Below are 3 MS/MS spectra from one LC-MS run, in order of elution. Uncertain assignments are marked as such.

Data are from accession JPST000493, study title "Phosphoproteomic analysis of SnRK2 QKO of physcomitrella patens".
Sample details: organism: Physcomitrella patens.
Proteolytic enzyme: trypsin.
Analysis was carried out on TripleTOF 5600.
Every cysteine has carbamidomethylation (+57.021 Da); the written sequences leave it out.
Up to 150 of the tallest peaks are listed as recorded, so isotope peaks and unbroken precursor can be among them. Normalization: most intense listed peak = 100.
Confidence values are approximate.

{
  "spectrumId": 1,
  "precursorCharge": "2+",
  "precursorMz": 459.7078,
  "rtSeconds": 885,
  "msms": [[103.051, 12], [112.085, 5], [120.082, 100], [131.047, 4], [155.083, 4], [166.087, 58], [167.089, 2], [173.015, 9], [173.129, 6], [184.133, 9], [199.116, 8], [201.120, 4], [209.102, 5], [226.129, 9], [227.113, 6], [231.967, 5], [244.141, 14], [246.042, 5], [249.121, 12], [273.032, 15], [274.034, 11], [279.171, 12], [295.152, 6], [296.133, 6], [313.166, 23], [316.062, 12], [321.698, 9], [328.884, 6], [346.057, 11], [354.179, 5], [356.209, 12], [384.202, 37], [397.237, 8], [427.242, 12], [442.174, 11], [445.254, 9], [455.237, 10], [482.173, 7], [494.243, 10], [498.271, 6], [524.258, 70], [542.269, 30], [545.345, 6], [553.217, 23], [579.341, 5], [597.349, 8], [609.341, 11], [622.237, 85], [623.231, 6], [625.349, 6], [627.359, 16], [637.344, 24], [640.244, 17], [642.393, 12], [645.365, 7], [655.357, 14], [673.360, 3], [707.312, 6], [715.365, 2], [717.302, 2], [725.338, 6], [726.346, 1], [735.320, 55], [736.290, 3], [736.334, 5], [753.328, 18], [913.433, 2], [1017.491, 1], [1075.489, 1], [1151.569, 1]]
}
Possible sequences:
* RSS(+79.97)AASLF - low
* RSS(+79.97)AASIF - low
* RS(+79.97)SAASLF - very low
Precursor neutral mass: 917.401 Da
Assigned peaks, taking the likeliest candidate: 120.082 [imm F]; 622.237 [b6-18]; 166.087 [y1]; 735.320 [b7-18]; 384.202 [b4-98]; 542.269 [b6-98]; 553.217 [b5]; 313.166 [b3-98]; 753.328 [b7]; 640.244 [b6]; 655.357 [b7-98]; 244.141 [b2]; 279.171 [y2]; 455.237 [b5-98]; 226.129 [b2-18]; 482.173 [b4]; 725.338 [a7]; 227.113 [b2-17]; 736.290 [b7-17]; 167.089 [y1 iso1]; 726.346 [a7 iso1]

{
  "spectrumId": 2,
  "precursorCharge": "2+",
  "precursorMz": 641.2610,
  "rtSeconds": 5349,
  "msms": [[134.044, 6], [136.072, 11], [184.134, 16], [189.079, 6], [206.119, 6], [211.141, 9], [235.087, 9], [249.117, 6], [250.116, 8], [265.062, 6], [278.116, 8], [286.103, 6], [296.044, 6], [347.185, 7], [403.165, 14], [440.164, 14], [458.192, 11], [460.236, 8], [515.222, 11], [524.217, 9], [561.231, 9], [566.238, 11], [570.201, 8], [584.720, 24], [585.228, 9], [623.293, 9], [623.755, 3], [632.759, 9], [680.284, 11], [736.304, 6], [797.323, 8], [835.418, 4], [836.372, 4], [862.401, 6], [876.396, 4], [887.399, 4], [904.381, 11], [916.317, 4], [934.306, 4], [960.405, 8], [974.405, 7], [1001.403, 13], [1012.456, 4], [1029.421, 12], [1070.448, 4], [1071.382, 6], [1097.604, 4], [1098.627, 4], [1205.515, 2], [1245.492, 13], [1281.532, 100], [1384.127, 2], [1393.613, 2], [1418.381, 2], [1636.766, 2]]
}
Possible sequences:
* IPS(+79.97)PAHNYSTD - very high
Modifications: phosphorylation on S3 | Chemical formula: C52H77N14O22P | Explained intensity: 26% | Precursor neutral mass: 1280.507 Da | Order taken from the database: P4-A5, H6-N7
Assigned peaks: 584.720 [y10^2]; 1029.421 [b9-18]; 515.222 [b9-18^2]; 566.238 [b10-17^2]; 904.381 [y8]; 211.141 [b2]; 524.217 [b9^2]; 632.759 [precursor-17^2]; 960.405 [b8]; 797.323 [b7]; 134.044 [y1]; 736.304 [y6]; 1071.382 [y9]; 1070.448 [y10-98]

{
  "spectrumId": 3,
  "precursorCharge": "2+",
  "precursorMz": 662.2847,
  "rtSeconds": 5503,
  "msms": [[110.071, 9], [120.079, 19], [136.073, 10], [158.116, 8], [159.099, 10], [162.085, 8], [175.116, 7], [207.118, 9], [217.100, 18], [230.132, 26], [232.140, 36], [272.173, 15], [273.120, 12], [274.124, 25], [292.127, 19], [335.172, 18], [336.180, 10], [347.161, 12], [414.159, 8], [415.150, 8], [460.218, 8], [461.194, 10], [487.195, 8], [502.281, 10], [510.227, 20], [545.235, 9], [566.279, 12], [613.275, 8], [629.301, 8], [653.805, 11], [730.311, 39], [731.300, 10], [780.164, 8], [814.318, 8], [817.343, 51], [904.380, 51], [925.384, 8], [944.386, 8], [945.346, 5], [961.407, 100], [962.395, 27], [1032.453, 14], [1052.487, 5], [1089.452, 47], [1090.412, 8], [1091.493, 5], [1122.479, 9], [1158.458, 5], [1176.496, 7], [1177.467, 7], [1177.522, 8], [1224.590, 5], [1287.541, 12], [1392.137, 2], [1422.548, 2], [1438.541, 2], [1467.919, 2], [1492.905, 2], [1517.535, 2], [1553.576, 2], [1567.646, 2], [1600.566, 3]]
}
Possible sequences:
* FSGAGSSGYYDGR - very high
Modifications: none | Chemical formula: C57H78N16O21 | Explained intensity: 60% | Precursor neutral mass: 1322.555 Da | Order taken from the database: G8-Y9
Assigned peaks: 961.407 [y9]; 904.380 [y8]; 817.343 [y7]; 1089.452 [y11]; 730.311 [y6]; 232.140 [y2]; 274.124 [b3-18]; 510.227 [y4]; 120.079 [imm F]; 292.127 [b3]; 217.100 [b2-18]; 1032.453 [y10]; 347.161 [y3]; 273.120 [internal SGAG]; 136.073 [imm Y]; 545.235 [y11^2]; 814.318 [b9]; 944.386 [y9-17]; 175.116 [y1]; 1176.496 [y12]; 1158.458 [y12-18]